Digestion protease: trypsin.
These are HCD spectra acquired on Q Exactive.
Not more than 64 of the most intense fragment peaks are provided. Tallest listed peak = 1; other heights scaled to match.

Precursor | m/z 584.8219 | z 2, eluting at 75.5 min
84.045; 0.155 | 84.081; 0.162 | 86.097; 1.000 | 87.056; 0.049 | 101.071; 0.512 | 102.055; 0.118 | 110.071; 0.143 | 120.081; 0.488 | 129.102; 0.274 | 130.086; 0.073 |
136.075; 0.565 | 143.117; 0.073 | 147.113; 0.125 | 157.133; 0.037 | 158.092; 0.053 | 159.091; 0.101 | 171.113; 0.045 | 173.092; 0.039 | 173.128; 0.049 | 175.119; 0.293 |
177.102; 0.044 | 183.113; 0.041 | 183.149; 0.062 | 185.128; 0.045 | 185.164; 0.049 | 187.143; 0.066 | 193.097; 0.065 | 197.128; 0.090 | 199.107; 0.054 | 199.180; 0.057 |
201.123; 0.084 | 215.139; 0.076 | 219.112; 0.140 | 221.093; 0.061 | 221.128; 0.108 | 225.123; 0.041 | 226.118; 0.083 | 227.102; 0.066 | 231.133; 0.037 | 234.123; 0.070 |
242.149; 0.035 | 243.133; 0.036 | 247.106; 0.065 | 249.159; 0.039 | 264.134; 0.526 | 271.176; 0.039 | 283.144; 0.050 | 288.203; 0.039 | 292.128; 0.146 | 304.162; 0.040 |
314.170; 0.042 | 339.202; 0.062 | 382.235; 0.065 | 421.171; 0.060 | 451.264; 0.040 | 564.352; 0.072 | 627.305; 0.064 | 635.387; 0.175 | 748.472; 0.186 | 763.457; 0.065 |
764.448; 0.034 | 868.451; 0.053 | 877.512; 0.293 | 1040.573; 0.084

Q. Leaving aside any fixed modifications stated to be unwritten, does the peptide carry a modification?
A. Yes. What should be reported: carbamidomethylation on the N-terminus.

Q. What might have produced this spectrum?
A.
  (+57.02)-AYELALYLR: high

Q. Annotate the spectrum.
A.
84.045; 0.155 immonium E-H2O | 84.081; 0.162 ? | 86.097; 1.000 immonium L/I | 87.056; 0.049 ? | 101.071; 0.512 a1 | 102.055; 0.118 immonium E | 110.071; 0.143 ? | 120.081; 0.488 ? | 129.102; 0.274 ? | 130.086; 0.073 ? |
136.075; 0.565 immonium Y | 143.117; 0.073 ? | 147.113; 0.125 ? | 157.133; 0.037 internal-LA-CO | 158.092; 0.053 y1-NH3 | 159.091; 0.101 ? | 171.113; 0.045 ? | 173.092; 0.039 ? | 173.128; 0.049 ? | 175.119; 0.293 y1 |
177.102; 0.044 ? | 183.113; 0.041 ? | 183.149; 0.062 ? | 185.128; 0.045 internal-LA | 185.164; 0.049 ? | 187.143; 0.066 ? | 193.097; 0.065 ? | 197.128; 0.090 ? | 199.107; 0.054 ? | 199.180; 0.057 ? |
201.123; 0.084 ? | 215.139; 0.076 internal-EL-CO | 219.112; 0.140 ? | 221.093; 0.061 ? | 221.128; 0.108 ? | 225.123; 0.041 internal-EL-H2O | 226.118; 0.083 ? | 227.102; 0.066 ? | 231.133; 0.037 ? | 234.123; 0.070 ? |
242.149; 0.035 ? | 243.133; 0.036 internal-EL | 247.106; 0.065 ? | 249.159; 0.039 ? | 264.134; 0.526 a2 | 271.176; 0.039 y2-NH3 | 283.144; 0.050 ? | 288.203; 0.039 y2 | 292.128; 0.146 b2 | 304.162; 0.040 ? |
314.170; 0.042 internal-ELA | 339.202; 0.062 ? | 382.235; 0.065 ? | 421.171; 0.060 b3 | 451.264; 0.040 y3 | 564.352; 0.072 y4 | 627.305; 0.064 ? | 635.387; 0.175 y5 | 748.472; 0.186 y6 | 763.457; 0.065 ? |
764.448; 0.034 ? | 868.451; 0.053 ? | 877.512; 0.293 y7 | 1040.573; 0.084 y8